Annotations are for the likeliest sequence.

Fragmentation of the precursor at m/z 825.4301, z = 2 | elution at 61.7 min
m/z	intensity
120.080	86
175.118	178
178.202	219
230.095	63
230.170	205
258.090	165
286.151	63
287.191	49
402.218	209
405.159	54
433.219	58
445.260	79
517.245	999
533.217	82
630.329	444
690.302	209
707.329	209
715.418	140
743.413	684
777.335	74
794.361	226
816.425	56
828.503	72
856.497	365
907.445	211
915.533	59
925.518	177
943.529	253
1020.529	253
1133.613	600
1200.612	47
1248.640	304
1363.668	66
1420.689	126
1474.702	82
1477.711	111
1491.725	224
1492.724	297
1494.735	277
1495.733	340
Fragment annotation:
imm. F	120.08
y1	175.12
internal-PC[+57.0215]-CO	230.10
intact tag	230.17
internal-PC[+57.0215]	258.09
y2-NH3	286.15
b1	287.19
b2	402.22
internal-PC[+57.0215]F	405.16
y3-NH3	433.22
b3	517.25
internal-PC[+57.0215]FQ	533.22
b4	630.33
y5-NH3	690.30
y5	707.33
a5	715.42
b5	743.41
y6-NH3	777.34
y6	794.36
prec-H2O++	816.43
a6	828.50
b6	856.50
y7	907.45
a7	915.53
b7-H2O	925.52
b7	943.53
y8	1020.53
y9	1133.61
b9	1200.61
y10	1248.64
y11	1363.67
Rank 1: [+229.1629]-GDDILLSPC[+57.0215]FQR (99%)
Mods: a TMT 6/10/11-plex tag on the N-terminus and carbamidomethylation on C9; Chemical formula: C69[13C]4H117N18[15N]O22S; Calculated mass: 1648.8446 Da; Matched intensity: 79%; Bond coverage: 9 of 11; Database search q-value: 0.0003; Protein match: L-gulonolactone oxidase (Gulo, P58710); Order not fixed by the main ion series: P8-C9, F10-Q11

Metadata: Origin (species): Mus musculus. The sample: run type: fraction series; material: liver; genotype: Hlcs floxed; time: 24 h fasted; tmt mix: eGFP-injected control and iCre-injected Hlcs liver knockout; fraction: 14. The protease here was trypsin. Instrument and fragmentation method: Orbitrap Fusion Lumos, HCD.